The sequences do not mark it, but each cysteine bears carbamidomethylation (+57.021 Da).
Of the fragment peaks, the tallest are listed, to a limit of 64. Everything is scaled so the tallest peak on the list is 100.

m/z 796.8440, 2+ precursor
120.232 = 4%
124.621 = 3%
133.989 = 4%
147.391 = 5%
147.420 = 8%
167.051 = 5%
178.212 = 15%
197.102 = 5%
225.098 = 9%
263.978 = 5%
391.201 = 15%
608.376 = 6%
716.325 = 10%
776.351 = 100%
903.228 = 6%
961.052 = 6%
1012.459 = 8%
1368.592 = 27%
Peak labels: 1368.592 is y(12) | 225.098 is b(2) +HS | 197.102 is a(2)
Possible sequences:
1. HSPMQTTSSSMNER (uncertain, 60%)
Observed mass: 1591.673 Da

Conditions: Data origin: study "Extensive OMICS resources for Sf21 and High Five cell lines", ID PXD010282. Organisms in this study: Spodoptera frugiperda and Trichoplusia ni. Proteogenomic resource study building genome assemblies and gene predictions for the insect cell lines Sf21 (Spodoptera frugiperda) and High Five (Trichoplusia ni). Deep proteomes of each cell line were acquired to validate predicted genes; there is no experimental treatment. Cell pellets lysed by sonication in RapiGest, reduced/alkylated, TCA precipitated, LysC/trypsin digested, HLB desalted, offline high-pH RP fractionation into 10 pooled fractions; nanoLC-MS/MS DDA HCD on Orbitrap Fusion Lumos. The sample: strain: High Five; material: cells; extract: tryptic peptides, high pH reversed-phase prefractionated; method: MaxQuant Andromeda peak list, HCD FTMS. The proteins were cleaved with trypsin. Where isotope peaks gave a fragment's charge, it was converted to its singly charged m/z.